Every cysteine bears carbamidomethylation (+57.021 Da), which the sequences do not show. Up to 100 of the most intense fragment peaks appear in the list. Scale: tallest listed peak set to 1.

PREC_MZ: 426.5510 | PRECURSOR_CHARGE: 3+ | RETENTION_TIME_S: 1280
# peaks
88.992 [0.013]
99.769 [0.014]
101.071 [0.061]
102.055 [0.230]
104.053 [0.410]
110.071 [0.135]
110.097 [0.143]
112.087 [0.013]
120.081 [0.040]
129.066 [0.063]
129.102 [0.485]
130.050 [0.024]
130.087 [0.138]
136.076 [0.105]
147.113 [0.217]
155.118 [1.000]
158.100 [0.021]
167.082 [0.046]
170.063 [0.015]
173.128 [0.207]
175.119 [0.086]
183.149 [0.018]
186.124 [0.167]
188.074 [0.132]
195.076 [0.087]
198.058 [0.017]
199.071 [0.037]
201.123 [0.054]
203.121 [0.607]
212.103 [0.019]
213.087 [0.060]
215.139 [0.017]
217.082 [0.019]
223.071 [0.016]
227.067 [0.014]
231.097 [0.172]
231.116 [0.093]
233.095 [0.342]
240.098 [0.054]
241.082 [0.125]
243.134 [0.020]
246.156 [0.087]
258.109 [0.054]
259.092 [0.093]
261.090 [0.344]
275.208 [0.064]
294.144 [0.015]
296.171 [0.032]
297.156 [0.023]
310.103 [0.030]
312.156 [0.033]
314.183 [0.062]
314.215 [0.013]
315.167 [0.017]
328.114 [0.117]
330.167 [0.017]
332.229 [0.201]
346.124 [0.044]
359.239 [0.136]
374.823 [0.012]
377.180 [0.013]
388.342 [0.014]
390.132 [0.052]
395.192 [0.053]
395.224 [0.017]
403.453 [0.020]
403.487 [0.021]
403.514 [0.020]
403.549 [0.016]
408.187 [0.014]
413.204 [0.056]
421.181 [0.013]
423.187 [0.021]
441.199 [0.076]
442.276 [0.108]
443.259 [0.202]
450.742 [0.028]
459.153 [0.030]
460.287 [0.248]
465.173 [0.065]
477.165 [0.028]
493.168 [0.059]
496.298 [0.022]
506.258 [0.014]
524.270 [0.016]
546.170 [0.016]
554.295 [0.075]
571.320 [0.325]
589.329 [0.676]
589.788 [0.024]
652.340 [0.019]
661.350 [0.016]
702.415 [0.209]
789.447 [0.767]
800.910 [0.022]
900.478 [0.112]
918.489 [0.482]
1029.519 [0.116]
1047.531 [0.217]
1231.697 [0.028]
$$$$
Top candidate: VMEESIEQGKK
Conf.: confident
Modified residues: none | Precursor error: -1.7 ppm | Bond coverage: 10 of 10 | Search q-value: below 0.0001 | Taxon: Schistosoma mansoni | Residues whose order the peaks leave open: none
Assignments:
* 101.071 = imm. Q
* 102.055 = imm. E
* 104.053 = imm. M
* 129.102 = y1-H2O
* 130.087 = y1-NH3
* 147.113 = y1
* 173.128 = internal SI-CO
* 186.124 = internal GK
* 199.071 = internal ES-H2O
* 201.123 = internal SI
* 203.121 = a2
* 215.139 = internal IE-CO
* 217.082 = internal ES
* 231.097 = internal EE-CO
* 231.116 = b2
* 233.095 = internal ME-CO
* 240.098 = internal EQ-H2O
* 241.082 = internal EE-H2O
* 243.134 = internal IE
* 258.109 = internal EQ
* 259.092 = internal EE
* 261.090 = internal ME
* 275.208 = y2
* 312.156 = internal ESI-H2O
* 314.183 = internal QGK
* 328.114 = internal EES-H2O
* 330.167 = internal ESI
* 332.229 = y3
* 346.124 = internal EES
* 390.132 = internal MEE
* 395.224 = y7(2+)
* 442.276 = y4-H2O
* 443.259 = y4-NH3
* 450.742 = y8-H2O(2+)
* 460.287 = y4
* 477.165 = internal MEES
* 524.270 = y9(2+)
* 571.320 = y5-H2O
* 589.329 = y5
* 589.788 = y10(2+)
* 702.415 = y6
* 789.447 = y7
* 900.478 = y8-H2O
* 918.489 = y8
* 1029.519 = y9-H2O
* 1047.531 = y9

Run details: The sample material stems from Schistosoma mansoni. Recorded for this sample: material: esophageal fragment; time: adult, 45 days after mouse infection. Cleavage enzyme: trypsin.